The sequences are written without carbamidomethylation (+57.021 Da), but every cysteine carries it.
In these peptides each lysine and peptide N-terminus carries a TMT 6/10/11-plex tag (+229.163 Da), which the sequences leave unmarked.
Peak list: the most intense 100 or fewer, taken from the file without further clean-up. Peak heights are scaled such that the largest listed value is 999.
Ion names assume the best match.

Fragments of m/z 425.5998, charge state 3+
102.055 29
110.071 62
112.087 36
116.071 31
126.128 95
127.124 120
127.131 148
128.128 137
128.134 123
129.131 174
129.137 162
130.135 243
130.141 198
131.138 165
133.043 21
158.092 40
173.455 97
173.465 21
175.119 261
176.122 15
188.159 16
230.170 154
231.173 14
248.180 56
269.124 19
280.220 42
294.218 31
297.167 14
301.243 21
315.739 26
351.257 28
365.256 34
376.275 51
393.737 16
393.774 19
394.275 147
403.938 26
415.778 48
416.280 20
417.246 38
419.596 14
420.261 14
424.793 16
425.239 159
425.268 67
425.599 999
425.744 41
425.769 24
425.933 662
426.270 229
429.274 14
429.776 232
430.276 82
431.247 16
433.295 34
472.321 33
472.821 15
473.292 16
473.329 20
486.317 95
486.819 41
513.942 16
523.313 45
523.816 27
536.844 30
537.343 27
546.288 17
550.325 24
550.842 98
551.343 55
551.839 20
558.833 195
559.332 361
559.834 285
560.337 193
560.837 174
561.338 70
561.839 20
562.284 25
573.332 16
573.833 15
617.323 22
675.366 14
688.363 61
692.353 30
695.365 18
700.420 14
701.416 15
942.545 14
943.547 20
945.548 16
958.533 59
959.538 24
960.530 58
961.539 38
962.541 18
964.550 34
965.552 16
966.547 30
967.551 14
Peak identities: y1 175.119; y3 417.246; y4 546.288; y5 617.323; y6 688.363; b1^2 294.218; b3^2 365.256; b4^2 429.776; b5^2 486.317; b6^2 550.842; y1-17 158.092; prec-18^3 419.596; prec^3 425.599; imm E 102.055; imm R-17 112.087; cleaved tag 230.170; reporter ion 126.128; reporter ion 127.124; reporter ion 127.131; reporter ion 128.128; reporter ion 128.134; reporter ion 129.131; reporter ion 129.137; reporter ion 130.135; reporter ion 130.141; reporter ion 131.138; y1 iso1 176.122; cleaved tag iso1 231.173; prec^3 iso1 425.933; prec^3 iso2 426.270; b4^2 iso1 430.276; b5^2 iso1 486.819; b6^2 iso1 551.343
Call: KAAELER (near certain, 99%)
PTMs: only the fixed ones
Matched intensity: 60%
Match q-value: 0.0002
Organism: Homo sapiens
Precursor neutral mass: 1273.778 Da

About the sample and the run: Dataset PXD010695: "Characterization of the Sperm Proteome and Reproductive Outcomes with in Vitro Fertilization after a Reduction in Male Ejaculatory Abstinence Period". Sample organism: Homo sapiens. Conditions of this sample: material: sperm from semen; clinical group: normal. Cleavage enzyme: trypsin. The spectra come from Orbitrap Fusion, and fragmentation was by HCD.